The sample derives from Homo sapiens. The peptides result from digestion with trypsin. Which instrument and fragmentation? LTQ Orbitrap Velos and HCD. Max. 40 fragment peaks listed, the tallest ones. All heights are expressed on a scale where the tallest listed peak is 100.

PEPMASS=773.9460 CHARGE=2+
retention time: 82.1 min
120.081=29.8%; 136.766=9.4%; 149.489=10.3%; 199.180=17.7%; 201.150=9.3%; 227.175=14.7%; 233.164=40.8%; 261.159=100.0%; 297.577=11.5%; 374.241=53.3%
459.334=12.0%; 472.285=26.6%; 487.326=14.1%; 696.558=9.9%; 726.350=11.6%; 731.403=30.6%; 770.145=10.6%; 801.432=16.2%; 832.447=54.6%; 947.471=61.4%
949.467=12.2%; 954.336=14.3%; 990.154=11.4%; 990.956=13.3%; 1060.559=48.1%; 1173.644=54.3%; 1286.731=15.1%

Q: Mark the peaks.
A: 120.081 -> immonium F, 199.180 -> int(IL-28), 227.175 -> int(IL), 233.164 -> a2, 261.159 -> b2, 374.241 -> b3, 459.334 -> a4, 472.285 -> y4, 487.326 -> b4, 731.403 -> y7, 832.447 -> y8, 947.471 -> y9, 1060.559 -> y10, 1173.644 -> y11, 1286.731 -> y12

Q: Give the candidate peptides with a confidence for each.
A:
  LFILLDTGTTPVTR (99%)

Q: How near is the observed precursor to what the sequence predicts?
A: Since the calculated m/z is 773.9456, the error works out to +0.5 ppm.

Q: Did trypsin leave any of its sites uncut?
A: No.

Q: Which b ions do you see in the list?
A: b2, b3 and b4.

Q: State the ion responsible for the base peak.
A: For m/z 261.159, the assignment is b2: the first 2 residues (LF), charge 1+.